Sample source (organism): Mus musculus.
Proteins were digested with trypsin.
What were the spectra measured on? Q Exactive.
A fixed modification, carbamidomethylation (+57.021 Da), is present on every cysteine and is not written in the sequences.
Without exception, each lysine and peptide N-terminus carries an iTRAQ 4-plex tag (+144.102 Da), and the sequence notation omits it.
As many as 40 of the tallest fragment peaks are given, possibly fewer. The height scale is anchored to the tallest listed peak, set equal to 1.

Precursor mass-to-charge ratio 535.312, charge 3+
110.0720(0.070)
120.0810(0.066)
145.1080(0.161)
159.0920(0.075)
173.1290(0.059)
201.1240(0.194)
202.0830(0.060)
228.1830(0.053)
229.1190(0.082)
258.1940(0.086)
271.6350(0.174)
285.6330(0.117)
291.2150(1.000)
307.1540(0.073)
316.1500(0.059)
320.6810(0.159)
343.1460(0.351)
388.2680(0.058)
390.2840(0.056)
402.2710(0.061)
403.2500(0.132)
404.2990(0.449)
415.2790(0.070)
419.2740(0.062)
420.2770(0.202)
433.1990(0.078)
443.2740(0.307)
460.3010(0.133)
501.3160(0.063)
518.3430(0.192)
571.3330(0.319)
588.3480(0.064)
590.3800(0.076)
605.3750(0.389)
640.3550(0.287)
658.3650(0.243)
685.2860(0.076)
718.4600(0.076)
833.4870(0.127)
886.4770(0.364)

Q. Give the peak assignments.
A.
whole tag	145.1080
int(SI-CO)	173.1290
int(SI)	201.1240
int(SN)	202.0830
int(ID)	229.1190
b1	258.1940
y1	291.2150
int(SID)	316.1500
y2	404.2990
a3	415.2790
b3	443.2740
y3-NH3	501.3160
y3	518.3430
b4	571.3330
y4-NH3	588.3480
y4	605.3750
b5-H2O	640.3550
b5	658.3650
y5	718.4600
y6	833.4870
b7	886.4770

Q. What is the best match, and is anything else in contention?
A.
1. LGQQSIDISNIK | very high

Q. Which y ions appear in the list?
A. y1, y2, y3, y4, y5 and y6.